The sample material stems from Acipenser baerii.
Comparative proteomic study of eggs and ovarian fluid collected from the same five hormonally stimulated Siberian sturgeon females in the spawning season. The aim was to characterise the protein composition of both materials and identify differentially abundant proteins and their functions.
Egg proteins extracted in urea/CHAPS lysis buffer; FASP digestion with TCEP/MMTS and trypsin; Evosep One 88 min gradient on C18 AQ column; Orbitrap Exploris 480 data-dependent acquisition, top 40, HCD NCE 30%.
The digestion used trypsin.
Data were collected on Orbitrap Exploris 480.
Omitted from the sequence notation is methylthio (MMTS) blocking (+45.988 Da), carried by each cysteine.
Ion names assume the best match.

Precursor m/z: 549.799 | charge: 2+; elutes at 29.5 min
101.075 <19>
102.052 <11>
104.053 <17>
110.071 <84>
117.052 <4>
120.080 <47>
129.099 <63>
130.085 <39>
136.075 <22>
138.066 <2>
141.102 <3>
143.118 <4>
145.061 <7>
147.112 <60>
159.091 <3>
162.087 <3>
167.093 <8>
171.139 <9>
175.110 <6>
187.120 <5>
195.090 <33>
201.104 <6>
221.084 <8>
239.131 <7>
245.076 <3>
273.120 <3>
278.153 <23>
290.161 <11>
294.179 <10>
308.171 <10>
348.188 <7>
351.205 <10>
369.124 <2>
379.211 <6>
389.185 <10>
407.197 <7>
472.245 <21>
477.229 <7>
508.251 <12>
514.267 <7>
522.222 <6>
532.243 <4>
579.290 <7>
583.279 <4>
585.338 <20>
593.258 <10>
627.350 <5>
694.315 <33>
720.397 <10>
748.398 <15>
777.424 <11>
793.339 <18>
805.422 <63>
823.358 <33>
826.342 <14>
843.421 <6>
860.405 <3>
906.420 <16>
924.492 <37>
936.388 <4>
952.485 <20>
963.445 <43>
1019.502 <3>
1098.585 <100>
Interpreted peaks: y1 at 147.112; y2 at 294.179; y3 at 351.205; y4 at 514.267; y5 at 627.350; y7 at 843.421; b4 at 472.245; b5 at 585.338; b6 at 748.398; b7 at 805.422; b8 at 952.485; y1-NH3 at 130.085; a7 at 777.424; a8 at 924.492; parent at 1098.585; imm. F at 120.080; imm. Y at 136.075
Potential peptides:
1. VRTDLYGFK (99%)
Mods: none; Theoretical neutral mass: 1097.5869 Da; Bonds covered: 6 of 8; Observed mass: 1097.583 Da; Order taken from the database: V1-R2, T3-D4